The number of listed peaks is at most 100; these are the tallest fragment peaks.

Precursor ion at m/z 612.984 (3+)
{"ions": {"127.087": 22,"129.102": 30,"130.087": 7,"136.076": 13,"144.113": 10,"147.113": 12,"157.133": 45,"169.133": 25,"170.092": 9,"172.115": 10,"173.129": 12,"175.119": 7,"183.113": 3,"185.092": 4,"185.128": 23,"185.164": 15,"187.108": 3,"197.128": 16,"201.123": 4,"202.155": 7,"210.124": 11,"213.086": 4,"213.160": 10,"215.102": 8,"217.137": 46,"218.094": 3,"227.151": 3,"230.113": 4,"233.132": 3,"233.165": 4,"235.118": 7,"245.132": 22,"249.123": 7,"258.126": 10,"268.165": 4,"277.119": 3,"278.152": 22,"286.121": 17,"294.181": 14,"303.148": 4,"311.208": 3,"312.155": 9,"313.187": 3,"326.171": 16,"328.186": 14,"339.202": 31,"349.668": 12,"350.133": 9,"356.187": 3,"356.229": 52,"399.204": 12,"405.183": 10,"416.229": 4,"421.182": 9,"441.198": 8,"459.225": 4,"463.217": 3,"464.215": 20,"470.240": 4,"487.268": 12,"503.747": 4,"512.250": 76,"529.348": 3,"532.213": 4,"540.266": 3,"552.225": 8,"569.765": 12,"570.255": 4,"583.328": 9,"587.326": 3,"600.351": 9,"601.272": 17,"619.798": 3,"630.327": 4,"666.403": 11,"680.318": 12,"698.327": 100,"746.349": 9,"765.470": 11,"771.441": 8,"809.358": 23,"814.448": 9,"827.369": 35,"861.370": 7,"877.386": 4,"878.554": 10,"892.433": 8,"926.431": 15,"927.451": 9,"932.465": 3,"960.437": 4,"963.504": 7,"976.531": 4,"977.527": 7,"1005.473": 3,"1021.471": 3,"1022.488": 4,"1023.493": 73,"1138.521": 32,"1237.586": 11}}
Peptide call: (carb)-ALKMIVDPVEPHGEMK
Confidence in the match: high
Modified residues: carbamylation on the N-terminus; Organism: Homo sapiens
Fragment annotation: 129.102 = y1-H2O, 130.087 = y1-NH3, 147.113 = y1, 169.133 = internal PV-CO, 185.092 = internal DP-CO, 185.164 = internal IV-CO, 187.108 = internal VD-CO, 197.128 = internal PV, 210.124 = b2-H2O, 213.086 = internal DP, 213.160 = internal IV, 215.102 = internal VD, 217.137 = internal MI-CO, 235.118 = internal PH, 245.132 = internal MI, 278.152 = y2, 312.155 = internal VDP, 326.171 = internal PVE, 328.186 = internal IVD, 339.202 = b3-NH3, 349.668 = y6 2+, 356.229 = b3, 405.183 = y7-H2O 2+, 421.182 = internal EPHG, 441.198 = internal DPVE, 459.225 = internal MIVD, 464.215 = y4, 470.240 = b4-NH3, 487.268 = b4, 512.250 = y9 2+, 552.225 = internal PHGEM, 569.765 = y10 2+, 583.328 = b5-NH3, 600.351 = b5, 601.272 = y5, 680.318 = y6-H2O, 698.327 = y6, 809.358 = y7-H2O, 814.448 = b7, 827.369 = y7, 926.431 = y8, 1005.473 = y9-H2O, 1023.493 = y9, 1138.521 = y10, 1237.586 = y11

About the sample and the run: Sample species: Homo sapiens. Proteins were subjected to digestion with trypsin. Method used for fragmentation: HCD.